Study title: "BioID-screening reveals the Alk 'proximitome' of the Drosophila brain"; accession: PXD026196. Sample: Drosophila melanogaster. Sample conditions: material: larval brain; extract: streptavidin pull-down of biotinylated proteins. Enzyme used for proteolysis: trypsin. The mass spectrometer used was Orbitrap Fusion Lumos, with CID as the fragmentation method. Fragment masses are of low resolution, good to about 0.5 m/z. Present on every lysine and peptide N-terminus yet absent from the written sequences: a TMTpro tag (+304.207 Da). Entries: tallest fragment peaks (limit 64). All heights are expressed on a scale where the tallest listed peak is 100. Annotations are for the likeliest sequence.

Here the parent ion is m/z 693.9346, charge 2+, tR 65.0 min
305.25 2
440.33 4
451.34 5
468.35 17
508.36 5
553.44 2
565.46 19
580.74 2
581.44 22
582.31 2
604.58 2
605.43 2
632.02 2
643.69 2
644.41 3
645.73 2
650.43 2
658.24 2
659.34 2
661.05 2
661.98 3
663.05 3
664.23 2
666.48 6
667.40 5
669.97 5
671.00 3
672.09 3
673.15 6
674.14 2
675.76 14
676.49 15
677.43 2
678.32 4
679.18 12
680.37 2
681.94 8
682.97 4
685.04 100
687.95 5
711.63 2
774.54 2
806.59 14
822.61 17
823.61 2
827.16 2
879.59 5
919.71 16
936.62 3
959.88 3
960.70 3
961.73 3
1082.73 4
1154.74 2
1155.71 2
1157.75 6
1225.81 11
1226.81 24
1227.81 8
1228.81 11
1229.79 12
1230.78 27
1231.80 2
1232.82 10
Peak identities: 451.34: y1; 508.36: y2; 565.46: y3; 806.59: y5; 919.71: y6; 468.35: b1; 581.44: b2; 822.61: b4; 879.59: b5; 936.62: b6; 440.33: a1; 553.44: a2; 666.48: a3; 676.49: b3-H2O or y4-NH3; 685.04: parent-H2O++; 582.31: b2 M+1; 823.61: b4 M+1
Candidate peptides: {"YLLQGGK": "90%"}
Modified residues: only the fixed ones
Formula: C52[13C]14H109N11[15N]4O16
Calculated monoisotopic mass: 1385.8528 Da
Intensity explained: 52%
Cleavages seen: 5 of 6
Source protein: Large ribosomal subunit protein uL13 (RpL13A, Q9VNE9)
Order taken from the database: L3-Q4